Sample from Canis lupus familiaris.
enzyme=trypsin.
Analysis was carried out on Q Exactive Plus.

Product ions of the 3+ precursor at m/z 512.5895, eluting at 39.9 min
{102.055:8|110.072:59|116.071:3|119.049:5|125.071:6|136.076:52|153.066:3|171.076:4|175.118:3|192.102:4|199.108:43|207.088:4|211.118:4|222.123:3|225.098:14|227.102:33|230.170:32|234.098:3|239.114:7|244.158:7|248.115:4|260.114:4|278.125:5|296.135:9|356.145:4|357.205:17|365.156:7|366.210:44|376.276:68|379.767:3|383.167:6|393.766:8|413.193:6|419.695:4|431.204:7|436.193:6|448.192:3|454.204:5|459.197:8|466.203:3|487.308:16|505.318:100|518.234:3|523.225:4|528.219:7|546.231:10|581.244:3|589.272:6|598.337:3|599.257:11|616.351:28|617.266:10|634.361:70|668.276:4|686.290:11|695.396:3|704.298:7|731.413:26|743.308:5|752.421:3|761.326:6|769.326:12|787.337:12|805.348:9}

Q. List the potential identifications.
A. YGTHSASTPEEK(tmt) [high, 99%]

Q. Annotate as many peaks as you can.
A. imm. E = 102.055; imm. H = 110.072; imm. Y = 136.076; int. TP = 199.108; int. HS-H2O = 207.088; int. TH-CO = 211.118; int. HS = 225.098; int. PE = 227.102; whole tag = 230.170; int. TH = 239.114; y2-H2O^2+ = 244.158; int. GTH-H2O = 278.125; int. GTH = 296.135; int. PEE = 356.145; y4-H2O^2+ = 357.205; y4^2+ = 366.210; y1 = 376.276; int. GTHS = 383.167; a4 = 431.204; b4 = 459.197; y2-H2O = 487.308; y2 = 505.318; a5 = 518.234; b5-H2O = 528.219; b5 = 546.231; a6 = 589.272; b6-H2O = 599.257; y3-H2O = 616.351; b6 = 617.266; y3 = 634.361; b7-H2O = 686.290; b7 = 704.298; y4 = 731.413; b8-H2O = 787.337; b8 = 805.348